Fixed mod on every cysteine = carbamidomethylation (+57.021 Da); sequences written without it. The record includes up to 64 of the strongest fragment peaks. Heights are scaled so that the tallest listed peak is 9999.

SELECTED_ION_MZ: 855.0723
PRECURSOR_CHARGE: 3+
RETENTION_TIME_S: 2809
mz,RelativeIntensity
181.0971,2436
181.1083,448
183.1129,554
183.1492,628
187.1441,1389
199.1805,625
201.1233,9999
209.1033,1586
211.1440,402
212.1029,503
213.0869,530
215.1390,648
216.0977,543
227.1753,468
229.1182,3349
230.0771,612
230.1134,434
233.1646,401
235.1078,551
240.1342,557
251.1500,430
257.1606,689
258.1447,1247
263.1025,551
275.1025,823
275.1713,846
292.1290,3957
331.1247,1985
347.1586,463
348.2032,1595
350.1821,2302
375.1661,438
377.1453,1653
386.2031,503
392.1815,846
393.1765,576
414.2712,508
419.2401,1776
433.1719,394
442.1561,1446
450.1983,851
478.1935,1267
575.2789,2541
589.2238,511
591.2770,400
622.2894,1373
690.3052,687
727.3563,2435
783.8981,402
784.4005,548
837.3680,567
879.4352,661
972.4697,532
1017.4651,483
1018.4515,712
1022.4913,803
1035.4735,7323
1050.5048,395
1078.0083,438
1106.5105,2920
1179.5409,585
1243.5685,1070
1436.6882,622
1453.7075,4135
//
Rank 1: DIYQTNDFIPLHAPTFDGNEQK 99%
Mods: none
Calculated monoisotopic mass: 2562.2027 Da
Precursor mass error: -3.0 ppm
Share of listed intensity explained: 79%
Bond coverage: 12 of 21
Order not shown by the fragments: D1-I2, T5-F8, P10-L11, P14-T15, G18-E20, Q21-K22
Peak labels: 275.1713 = y(2), 575.2789 = y(5), 690.3052 = y(6), 837.3680 = y(7), 1035.4735 = y(9), 1106.5105 = y(10), 1243.5685 = y(11), 622.2894 = y(11)++, 1453.7075 = y(13), 727.3563 = y(13)++, 783.8981 = y(14)++, 1022.4913 = y(18)++, 229.1182 = b(2), 392.1815 = b(3), 257.1606 = y(2)-H2O, 258.1447 = y(2)-NH3, 386.2031 = y(3)-H2O, 1017.4651 = y(9)-H2O, 1018.4515 = y(9)-NH3, 1436.6882 = y(13)-NH3, 1078.0083 = y(19)-NH3++, 201.1233 = a(2), 181.1083 = internal-HA-CO, 183.1492 = internal-IP-CO, 209.1033 = internal-HA, 211.1440 = internal-IP, 212.1029 = internal-QT-H2O, 216.0977 = internal-TN, 230.0771 = internal-ND, 230.1134 = internal-QT, 235.1078 = internal-DF-CO, 251.1500 = internal-LH, 263.1025 = internal-DF, 292.1290 = internal-YQ, 331.1247 = internal-TND, 348.2032 = internal-PLH, 375.1661 = internal-YQT-H2O, 377.1453 = internal-NDF, 393.1765 = internal-YQT, 419.2401 = internal-PLHA, 478.1935 = internal-TNDF, 784.4005 = y(14)++ 13C

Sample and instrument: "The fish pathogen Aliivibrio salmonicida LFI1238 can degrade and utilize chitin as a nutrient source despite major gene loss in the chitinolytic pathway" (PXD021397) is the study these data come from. Sample organism: Aliivibrio salmonicida LFI1238. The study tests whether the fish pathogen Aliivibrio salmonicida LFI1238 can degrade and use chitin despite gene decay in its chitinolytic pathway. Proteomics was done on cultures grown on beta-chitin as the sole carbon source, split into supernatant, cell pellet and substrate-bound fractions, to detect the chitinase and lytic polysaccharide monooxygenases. Experimental condition: strain: LFI1238; medium: minimal medium with 1% beta-chitin as sole carbon source; time: mid-exponential phase. Cleaved with trypsin. Acquired on Q Exactive with HCD.